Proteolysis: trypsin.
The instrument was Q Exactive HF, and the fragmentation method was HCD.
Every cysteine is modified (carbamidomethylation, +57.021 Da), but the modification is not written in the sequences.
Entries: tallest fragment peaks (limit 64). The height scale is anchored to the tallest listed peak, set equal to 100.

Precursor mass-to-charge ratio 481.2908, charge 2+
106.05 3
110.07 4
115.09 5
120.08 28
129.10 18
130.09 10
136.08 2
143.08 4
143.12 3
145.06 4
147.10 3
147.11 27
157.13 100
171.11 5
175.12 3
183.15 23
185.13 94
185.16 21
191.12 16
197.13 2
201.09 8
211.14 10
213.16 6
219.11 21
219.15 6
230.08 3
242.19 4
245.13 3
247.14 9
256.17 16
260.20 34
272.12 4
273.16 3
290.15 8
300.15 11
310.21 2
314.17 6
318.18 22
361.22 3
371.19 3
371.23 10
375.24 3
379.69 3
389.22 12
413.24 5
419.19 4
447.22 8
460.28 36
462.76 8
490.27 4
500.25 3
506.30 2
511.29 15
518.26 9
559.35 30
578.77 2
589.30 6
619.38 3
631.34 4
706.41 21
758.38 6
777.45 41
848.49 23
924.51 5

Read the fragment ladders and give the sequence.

Precursor record: m/z 481.2908 | charge 2+ | neutral mass 960.567 Da.

Starting from water plus a proton (19.018), the y series reads from the C-terminus:
y1 147.11: +128.09 = K
y2 260.20: +113.09 = L/I
y4 460.28: +200.08 = a mass that would fit A + E
y5 559.35: +99.07 = V
y6 706.41: +147.06 = F
y7 777.45: +71.04 = A
y8 848.49: +71.04 = A
Gap from the last y ion to MH+: 113.08 = L/I

Take a proton (1.007) as the start and read the b series from the N-terminus:
b2 185.13: +184.12 = a mass that would fit A + L/I
b3 256.17: +71.04 = A

Putting the steps together: LAAFV[gap 200.08]LK. This is not a full sequence. Leu and Ile weigh the same, so both are written L.

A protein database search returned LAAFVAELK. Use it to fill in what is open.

200.08 Da is AE, whose residues add up to 200.080.
Its calculated mass is 960.564 Da, and the precursor gives 960.567.

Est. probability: 0.99
Peak assignments: 147.11 y1 | 260.20 y2 | 460.28 y4 | 559.35 y5 | 706.41 y6 | 777.45 y7 | 848.49 y8 | 185.13 b2 | 256.17 b3 | 129.10 y1-H2O | 130.09 y1-NH3 | 242.19 y2-H2O | 371.23 y3-H2O | 157.13 a2 | 115.09 internal AA-CO | 143.08 internal AA | 143.12 internal VA-CO | 171.11 internal VA | 191.12 internal AF-CO | 201.09 internal AE | 219.11 internal AF | 219.15 internal FV-CO | 247.14 internal FV | 290.15 internal AAF | 300.15 internal VAE | 314.17 internal AEL | 318.18 internal AFV | 389.22 internal AAFV | 413.24 internal VAEL | 447.22 internal FVAE | 120.08 Imm-F